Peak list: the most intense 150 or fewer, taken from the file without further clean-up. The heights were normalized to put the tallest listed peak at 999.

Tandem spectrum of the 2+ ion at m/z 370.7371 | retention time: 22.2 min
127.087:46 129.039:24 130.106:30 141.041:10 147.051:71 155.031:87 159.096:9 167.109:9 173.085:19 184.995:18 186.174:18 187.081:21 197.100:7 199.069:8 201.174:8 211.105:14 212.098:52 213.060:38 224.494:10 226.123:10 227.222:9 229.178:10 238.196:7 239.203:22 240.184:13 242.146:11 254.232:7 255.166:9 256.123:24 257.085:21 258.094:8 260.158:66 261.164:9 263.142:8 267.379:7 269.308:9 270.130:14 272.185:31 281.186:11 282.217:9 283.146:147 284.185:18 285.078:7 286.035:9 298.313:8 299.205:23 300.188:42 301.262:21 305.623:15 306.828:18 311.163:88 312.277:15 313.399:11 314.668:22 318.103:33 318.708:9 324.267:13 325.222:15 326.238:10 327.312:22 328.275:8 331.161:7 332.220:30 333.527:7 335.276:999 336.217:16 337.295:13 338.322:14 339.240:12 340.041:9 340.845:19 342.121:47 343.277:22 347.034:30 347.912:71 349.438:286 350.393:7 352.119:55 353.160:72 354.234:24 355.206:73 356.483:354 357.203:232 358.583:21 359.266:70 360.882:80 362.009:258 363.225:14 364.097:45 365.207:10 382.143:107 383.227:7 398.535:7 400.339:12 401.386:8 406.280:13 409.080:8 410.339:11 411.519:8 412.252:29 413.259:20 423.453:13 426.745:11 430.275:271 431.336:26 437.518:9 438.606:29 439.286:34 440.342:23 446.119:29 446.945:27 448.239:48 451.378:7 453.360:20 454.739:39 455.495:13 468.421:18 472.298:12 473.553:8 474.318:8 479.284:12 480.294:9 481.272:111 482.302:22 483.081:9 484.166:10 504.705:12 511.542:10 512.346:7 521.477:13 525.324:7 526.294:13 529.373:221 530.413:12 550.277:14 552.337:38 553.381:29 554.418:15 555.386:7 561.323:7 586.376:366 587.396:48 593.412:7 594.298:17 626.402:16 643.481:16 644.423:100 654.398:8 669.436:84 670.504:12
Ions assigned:
y5+: 529.373
b2+ +PN: 212.098
b3+ +V: 311.163
b5+ +VA: 481.272
y5-NH3+: 512.346
y6-NH3+: 626.402
Best candidate: PNVVAIK
Chance of being right: 0.25
Could also be: something unlisted (confidence 0.75)

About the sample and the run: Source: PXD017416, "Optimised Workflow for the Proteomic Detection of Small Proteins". The sample was sourced from Bacillus subtilis subsp. subtilis str. 168. Sample conditions: strain: 168 trp+; material: cells (intracellular proteins); extract: Lys-C digest; method: LTQ Orbitrap Elite, CID. The technique used to fragment the peptides was CID.